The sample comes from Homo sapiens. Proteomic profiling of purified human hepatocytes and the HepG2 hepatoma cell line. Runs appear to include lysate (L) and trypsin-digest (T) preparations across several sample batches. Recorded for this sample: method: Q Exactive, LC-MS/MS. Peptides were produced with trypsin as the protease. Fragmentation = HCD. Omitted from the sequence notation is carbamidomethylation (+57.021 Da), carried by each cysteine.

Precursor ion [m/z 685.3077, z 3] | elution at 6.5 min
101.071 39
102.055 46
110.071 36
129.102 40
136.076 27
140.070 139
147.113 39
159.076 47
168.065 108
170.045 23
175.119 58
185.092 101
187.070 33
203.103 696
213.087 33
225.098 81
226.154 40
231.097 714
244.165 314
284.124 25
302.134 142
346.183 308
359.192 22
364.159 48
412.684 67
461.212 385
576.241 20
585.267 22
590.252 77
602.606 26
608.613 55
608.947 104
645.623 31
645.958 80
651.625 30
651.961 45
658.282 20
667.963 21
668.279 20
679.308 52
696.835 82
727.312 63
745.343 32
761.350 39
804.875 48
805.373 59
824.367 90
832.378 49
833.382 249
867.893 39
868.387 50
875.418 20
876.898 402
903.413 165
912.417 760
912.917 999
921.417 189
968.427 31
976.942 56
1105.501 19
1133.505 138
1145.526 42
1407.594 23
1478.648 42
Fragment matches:
  175.119 y1
  346.183 y3
  461.212 y4
  590.252 y5
  727.312 y6
  364.159 y6^2
  824.367 y7
  412.684 y7^2
  921.417 y8
  696.835 y12^2
  761.350 y13^2
  804.875 y14^2
  833.382 y15^2
  876.898 y16^2
  912.417 y17^2
  608.613 y17^3
  976.942 y18^2
  651.625 y18^3
  231.097 b2
  302.134 b3
  1133.505 b11
  903.413 y8-H2O
  867.893 y16-H2O^2
  868.387 y16-NH3^2
  968.427 y18-NH3^2
  213.087 b2-H2O
  284.124 b3-H2O
  203.103 a2
  679.308 precursor-H2O^3
  159.076 int(AS)
  576.241 int(PPHEN[Deamidated])
  102.055 E immonium
  110.071 H immonium
  608.947 y17^3 M+1
  651.961 y18^3 M+1
  805.373 y14^2 M+1
  912.917 y17^2 M+1
Putative IDs:
1. TEASGSESRVEPPHEN[Deamidated]GNR 98%
Calculated monoisotopic mass: 2052.9097 Da; Matched intensity: 82%; Protein's organism: Homo sapiens; Residues whose order the peaks leave open: S8-E11, G17-N18